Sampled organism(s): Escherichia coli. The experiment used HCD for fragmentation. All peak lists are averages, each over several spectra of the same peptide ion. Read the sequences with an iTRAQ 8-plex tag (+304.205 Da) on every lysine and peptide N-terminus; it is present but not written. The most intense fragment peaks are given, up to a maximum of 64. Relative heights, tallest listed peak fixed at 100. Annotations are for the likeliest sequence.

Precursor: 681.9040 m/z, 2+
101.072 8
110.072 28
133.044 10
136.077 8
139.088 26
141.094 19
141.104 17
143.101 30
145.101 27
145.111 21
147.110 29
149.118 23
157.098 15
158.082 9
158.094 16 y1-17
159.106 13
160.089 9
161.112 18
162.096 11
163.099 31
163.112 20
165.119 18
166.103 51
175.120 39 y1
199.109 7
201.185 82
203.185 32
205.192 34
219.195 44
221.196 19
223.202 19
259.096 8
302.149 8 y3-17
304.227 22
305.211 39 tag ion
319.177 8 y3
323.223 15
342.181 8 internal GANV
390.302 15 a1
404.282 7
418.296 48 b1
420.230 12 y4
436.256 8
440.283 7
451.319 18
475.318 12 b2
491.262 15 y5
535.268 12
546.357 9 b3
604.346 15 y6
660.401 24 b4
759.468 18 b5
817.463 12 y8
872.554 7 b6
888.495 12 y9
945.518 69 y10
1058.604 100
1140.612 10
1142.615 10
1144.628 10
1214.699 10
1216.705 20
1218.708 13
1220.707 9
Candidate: LGANVIATSGR (very strong, 99%)
Modifications: only the fixed ones
Elemental formula: C51[13C]7H103N18[15N]O18
Matched intensity: 29%
Cleavages seen: 9 of 10
Protein: Potassium-transporting ATPase ATP-binding subunit (kdpB, P03960)
Position in protein: 283-293
Protein's organism: Escherichia coli